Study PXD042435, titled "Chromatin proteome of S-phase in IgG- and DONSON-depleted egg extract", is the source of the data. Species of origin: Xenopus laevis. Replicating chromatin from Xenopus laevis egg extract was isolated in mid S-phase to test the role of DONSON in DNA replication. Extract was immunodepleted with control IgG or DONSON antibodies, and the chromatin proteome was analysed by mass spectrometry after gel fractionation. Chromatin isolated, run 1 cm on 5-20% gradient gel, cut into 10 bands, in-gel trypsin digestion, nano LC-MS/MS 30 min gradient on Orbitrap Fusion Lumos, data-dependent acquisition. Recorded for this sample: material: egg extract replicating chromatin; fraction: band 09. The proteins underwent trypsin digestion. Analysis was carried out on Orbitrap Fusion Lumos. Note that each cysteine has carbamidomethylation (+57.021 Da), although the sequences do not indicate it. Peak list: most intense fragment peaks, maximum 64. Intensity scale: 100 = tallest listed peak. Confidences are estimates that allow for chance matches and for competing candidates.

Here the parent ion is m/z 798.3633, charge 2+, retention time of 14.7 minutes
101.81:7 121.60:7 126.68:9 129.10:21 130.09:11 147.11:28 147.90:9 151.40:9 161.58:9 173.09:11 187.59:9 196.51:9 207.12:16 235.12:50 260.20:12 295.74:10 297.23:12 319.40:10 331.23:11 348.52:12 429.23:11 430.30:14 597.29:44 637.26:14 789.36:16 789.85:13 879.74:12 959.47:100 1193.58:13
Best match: EASDPHPDDSDVALK (high, 90%)
Modifications: none; Monoisotopic mass: 1594.7111 Da; Error: +0.6 ppm; Bond coverage: 6 of 14; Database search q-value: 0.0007; Observed mass: 1594.712 Da
Marked peaks:
129.10  y_1-H2O
130.09  y_1-NH3
147.11  y_1
173.09  a_2
207.12  internal PH-CO
235.12  internal PH
260.20  y_2
331.23  y_3
430.30  y_4
597.29  y_11 2+
789.36  prec-H2O 2+
789.85  prec-NH3 2+
959.47  y_9
1193.58  y_11